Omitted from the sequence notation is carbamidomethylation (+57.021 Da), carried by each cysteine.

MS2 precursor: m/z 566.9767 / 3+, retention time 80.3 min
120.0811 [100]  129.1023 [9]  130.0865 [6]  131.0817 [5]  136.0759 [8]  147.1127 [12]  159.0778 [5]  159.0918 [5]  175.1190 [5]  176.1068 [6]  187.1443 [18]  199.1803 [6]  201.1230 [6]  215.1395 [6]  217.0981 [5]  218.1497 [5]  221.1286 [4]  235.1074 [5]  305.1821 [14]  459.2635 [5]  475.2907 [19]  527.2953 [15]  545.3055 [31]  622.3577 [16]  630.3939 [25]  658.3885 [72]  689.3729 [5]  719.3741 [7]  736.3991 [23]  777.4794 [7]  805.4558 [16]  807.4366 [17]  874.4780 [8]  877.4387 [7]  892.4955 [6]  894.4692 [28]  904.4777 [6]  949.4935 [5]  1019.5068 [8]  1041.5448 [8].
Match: RLSTSLFSANFGLSAK
Match confidence: confident
Other possibilities: nothing close
PTMs: none
Molecular formula: C76H123N21O23
Theoretical neutral mass: 1697.9101 Da
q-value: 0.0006
Order not fixed by the main ion series: R1-S5, G12-L13
Peaks accounted for: {"imm. F": 120.0811, "y1-18": 129.1023, "y1-17": 130.0865, "int. SA-28": 131.0817, "y1": 147.1127, "int. SA": 159.0778, "y2-17": 201.1230, "int. FS-18": 217.0981, "y2": 218.1497, "b4-17(2+)": 221.1286, "int. FS": 235.1074, "y3": 305.1821, "y5": 475.2907, "b5-18": 527.2953, "b5": 545.3055, "y6": 622.3577, "a6": 630.3939, "b6": 658.3885, "y7-17": 719.3741, "y7": 736.3991, "b7": 805.4558, "y8": 807.4366, "b8-18": 874.4780, "y9-17": 877.4387, "b8": 892.4955, "y9": 894.4692, "y10": 1041.5448}

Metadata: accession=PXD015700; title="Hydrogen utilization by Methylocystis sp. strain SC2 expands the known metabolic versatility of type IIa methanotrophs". In terms of species, the sample is from Methylocystis hydrogenophila. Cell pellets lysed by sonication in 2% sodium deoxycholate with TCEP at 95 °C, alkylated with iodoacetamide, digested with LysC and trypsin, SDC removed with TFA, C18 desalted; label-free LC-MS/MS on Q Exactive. Sample details: strain: SC2; material: cells. Proteins were digested with trypsin. Acquisition instrument: Q Exactive.